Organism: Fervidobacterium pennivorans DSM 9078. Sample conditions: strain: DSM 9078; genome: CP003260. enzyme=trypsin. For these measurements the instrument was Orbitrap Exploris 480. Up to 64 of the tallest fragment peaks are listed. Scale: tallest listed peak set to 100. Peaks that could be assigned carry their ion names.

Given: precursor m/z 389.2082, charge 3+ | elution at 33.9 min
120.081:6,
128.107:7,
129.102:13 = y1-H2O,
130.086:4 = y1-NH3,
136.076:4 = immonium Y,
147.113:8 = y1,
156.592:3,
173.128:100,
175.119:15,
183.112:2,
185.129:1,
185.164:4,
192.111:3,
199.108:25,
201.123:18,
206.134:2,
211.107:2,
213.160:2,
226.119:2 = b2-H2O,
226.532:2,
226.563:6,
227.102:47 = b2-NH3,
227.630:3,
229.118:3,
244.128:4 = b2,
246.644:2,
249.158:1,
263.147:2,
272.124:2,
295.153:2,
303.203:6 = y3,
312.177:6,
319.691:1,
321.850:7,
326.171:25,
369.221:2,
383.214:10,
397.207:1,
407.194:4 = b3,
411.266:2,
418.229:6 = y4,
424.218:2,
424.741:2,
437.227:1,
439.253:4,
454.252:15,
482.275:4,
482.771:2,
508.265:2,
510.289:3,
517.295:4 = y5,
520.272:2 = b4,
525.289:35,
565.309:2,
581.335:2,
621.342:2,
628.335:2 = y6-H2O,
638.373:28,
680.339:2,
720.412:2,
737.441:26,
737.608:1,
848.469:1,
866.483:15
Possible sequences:
#1 DKYIEVDGVK, 99%
PTMs: none | Error: +0.1 ppm | Intensity explained: 20% | Backbone bonds with an ion: 7 of 9 | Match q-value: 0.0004 | Protein: Uncharacterized protein (Ferpe_0931, H9UBZ9) | Residues: 29-38 | Neutral mass: 1164.603 Da